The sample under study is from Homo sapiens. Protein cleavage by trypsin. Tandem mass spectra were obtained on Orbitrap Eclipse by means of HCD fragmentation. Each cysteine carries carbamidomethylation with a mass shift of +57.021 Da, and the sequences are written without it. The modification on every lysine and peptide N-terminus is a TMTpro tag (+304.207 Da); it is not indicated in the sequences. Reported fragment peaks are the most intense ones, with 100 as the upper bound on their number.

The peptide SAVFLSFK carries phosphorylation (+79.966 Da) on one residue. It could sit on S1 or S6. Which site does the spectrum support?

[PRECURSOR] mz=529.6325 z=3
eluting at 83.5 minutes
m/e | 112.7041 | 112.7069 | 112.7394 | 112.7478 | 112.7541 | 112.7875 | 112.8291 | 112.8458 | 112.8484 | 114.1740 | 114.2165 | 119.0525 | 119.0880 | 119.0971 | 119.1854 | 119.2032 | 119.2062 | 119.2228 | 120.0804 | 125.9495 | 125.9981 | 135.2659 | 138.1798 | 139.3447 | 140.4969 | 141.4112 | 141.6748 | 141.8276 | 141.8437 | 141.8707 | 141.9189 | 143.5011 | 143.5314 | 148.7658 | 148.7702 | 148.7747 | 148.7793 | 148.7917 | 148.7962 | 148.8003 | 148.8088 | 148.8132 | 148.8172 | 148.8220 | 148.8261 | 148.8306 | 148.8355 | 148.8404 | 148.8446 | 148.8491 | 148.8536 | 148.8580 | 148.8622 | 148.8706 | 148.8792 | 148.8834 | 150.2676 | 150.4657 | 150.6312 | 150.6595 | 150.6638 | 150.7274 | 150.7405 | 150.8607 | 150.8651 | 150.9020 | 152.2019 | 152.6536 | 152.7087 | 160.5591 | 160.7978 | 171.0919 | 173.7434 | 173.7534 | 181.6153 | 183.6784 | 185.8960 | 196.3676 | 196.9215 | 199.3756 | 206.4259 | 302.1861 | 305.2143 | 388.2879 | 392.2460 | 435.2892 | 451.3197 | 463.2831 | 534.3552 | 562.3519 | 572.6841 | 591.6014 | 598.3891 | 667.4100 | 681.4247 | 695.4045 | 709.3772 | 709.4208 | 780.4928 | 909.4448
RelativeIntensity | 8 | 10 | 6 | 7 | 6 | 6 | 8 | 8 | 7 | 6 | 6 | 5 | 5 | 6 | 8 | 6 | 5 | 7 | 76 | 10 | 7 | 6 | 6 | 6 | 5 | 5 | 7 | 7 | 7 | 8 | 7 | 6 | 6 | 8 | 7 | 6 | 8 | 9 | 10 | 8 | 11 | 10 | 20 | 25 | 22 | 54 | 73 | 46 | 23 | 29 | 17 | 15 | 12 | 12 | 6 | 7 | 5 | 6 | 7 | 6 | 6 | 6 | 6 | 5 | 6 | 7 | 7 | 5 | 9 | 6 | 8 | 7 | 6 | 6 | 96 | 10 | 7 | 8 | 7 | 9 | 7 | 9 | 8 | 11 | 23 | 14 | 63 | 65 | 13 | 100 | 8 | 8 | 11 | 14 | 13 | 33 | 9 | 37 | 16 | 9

A modification at S6 accounts for b2 at 463.2831, b3 at 562.3519 and b4 at 709.4208, whereas one at S1 does not. The site of modification is S6; the peptide is SAVFLS[Phospho]FK.

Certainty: confident, 99%
Fragment matches:
mz,ion
451.32,y1
598.39,y2
392.25,b1
463.28,b2
562.35,b3
709.42,b4
667.41,y3-H3PO4
780.49,y4-H3PO4
435.29,a2
534.36,a3
681.42,a4
120.08,immonium F
305.21,tag ion